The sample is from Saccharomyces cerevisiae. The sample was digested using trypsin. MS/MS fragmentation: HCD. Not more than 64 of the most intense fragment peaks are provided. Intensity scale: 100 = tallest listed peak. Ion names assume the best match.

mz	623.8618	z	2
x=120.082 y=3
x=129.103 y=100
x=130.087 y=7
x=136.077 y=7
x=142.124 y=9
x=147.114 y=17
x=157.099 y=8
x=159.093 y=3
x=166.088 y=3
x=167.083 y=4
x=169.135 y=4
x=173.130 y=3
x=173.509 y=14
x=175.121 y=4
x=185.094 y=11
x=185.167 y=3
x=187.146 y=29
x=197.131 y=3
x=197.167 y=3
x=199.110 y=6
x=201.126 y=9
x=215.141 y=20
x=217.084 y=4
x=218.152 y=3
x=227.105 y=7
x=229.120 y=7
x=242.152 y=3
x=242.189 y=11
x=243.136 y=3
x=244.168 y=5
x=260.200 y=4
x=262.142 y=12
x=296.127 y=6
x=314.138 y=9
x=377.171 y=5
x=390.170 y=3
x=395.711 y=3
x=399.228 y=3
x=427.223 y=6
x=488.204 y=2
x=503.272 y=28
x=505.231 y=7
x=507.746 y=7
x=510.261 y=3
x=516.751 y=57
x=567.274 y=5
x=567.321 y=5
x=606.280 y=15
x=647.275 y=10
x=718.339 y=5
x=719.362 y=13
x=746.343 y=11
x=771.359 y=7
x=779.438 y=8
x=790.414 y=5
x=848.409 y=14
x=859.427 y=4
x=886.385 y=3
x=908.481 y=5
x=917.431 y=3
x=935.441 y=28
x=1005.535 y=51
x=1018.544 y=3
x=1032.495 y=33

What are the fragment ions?
  129.10 y1-18
  130.09 y1-17
  136.08 Y immonium
  147.11 y1
  242.19 b2
  260.20 y2
  390.17 internal PEY
  503.27 y8^2+
  567.32 y9^2+
  647.28 internal PEYQE
  746.34 internal PEYQEV
  779.44 y6
  908.48 y7
  1005.54 y8

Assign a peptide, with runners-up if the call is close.
1. LKPEYQEVIK, probability 99%